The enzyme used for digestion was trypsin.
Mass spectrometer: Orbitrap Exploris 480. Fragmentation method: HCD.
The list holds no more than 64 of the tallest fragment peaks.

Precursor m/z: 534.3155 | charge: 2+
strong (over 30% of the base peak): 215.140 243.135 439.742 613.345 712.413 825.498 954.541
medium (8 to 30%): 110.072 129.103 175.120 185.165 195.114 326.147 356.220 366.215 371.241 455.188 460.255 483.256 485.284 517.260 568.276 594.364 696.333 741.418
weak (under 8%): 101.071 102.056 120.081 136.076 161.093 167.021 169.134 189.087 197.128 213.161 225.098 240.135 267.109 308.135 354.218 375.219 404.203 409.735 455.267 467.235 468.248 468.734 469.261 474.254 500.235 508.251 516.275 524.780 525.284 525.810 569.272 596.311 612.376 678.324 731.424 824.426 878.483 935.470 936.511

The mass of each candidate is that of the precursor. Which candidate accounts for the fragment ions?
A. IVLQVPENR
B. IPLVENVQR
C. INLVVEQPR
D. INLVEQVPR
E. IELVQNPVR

The answer is E, IELVQNPVR. Tally of matched b and y ions: 3 for A, 2 for B, 2 for C, 3 for D and 9 for E.

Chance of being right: 99%
Matched peaks:
m/z 101.071: imm(Q)
m/z 102.056: imm(E)
m/z 169.134: PV-CO internal
m/z 175.120: y1
m/z 185.165: LV-CO internal
m/z 197.128: PV internal
m/z 213.161: LV internal
m/z 215.140: a2
m/z 243.135: b2
m/z 354.218: y3-NH3
m/z 356.220: b3
m/z 371.241: y3
m/z 469.261: y8-NH3^2
m/z 485.284: y4
m/z 613.345: y5
m/z 712.413: y6
m/z 825.498: y7
m/z 954.541: y8